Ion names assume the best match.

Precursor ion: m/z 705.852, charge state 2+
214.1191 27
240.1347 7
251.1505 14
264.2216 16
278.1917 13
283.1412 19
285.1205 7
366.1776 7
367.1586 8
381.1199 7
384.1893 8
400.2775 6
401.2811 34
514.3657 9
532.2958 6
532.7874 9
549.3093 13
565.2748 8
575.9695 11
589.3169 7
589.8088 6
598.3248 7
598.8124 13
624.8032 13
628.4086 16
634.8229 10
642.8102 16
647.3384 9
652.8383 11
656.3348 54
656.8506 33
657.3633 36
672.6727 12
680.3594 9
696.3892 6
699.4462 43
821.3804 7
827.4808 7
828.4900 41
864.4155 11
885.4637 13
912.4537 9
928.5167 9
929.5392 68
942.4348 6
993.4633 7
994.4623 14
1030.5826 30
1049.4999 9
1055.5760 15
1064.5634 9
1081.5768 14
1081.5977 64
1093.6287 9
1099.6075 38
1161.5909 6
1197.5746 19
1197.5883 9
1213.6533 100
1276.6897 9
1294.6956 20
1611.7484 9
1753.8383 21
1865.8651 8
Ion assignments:
214.12	b2
251.15	IH internal
264.22	y2
283.14	b3-H3PO4
381.12	b3
384.19	b4-H3PO4
401.28	y3
514.37	y4
628.41	y5
699.45	y6
828.49	y7
912.45	b9-H3PO4
929.54	y8
1030.58	y9
1049.50	b10-H3PO4
1099.61	y10-H3PO4
1197.57	y10
1213.65	y11-H3PO4
Best candidate: VNS[Phospho]TTEANIHLK[Label:2H(4)] (very high)
Modified residues: phosphorylation on S3 and a SILAC label on K12 | Molecular formula: C56H92[2H]4N17O23P | Theoretical neutral mass: 1409.6854 Da | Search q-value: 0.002 | From protein: Protein moonraker (KIAA0753, Q2KHM9) | Location: 698-709 | Taxon: Homo sapiens | Measured neutral mass: 1409.689 Da | Residues the ladder does not order: V1-N2, L11-K12

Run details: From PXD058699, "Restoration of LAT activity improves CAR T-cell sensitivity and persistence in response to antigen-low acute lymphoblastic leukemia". Sample: Homo sapiens. Digestion of the proteins employed trypsin. Spectra from Q Exactive HF-X. These are deconvoluted peaks, so an ion of higher charge, the precursor included, can appear at its 1+ m/z.